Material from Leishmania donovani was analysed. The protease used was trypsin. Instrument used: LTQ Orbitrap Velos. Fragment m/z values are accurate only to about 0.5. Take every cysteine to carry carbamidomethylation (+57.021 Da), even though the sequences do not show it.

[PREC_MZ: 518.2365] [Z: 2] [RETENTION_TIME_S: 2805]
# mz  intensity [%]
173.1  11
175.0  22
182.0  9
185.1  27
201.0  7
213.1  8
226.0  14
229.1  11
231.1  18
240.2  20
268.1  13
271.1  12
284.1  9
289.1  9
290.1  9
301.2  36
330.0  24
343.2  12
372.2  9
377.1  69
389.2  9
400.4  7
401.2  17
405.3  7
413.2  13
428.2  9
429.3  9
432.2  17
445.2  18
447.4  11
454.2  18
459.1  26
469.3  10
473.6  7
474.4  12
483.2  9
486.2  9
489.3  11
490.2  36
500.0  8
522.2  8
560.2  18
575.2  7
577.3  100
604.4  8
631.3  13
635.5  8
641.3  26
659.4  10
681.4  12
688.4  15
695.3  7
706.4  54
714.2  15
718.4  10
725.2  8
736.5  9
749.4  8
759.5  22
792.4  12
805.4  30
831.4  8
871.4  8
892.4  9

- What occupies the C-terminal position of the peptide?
  R, that is, arginine.

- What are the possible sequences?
  DDVESISDR
Estimated probability: 99%

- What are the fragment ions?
  175.0 y1; 213.1 b2-H2O; 231.1 b2; 289.1 y5(2+); 330.0 b3; 377.1 y3; 459.1 b4; 490.2 y4; 560.2 y5-NH3; 577.3 y5; 641.3 b6-H2O; 659.4 b6; 706.4 y6; 805.4 y7

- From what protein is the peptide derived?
  Flagellar attachment zone protein 1 conserved domain-containing protein (CGC20_5430, A0A504XWS4), residues 130 to 138; number of other genes with the same peptide: 4.

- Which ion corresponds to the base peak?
  The signal at m/z 577.3 corresponds to y5, namely the last 5 residues (SISDR), charge 1+.

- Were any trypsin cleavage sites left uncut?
  No, none.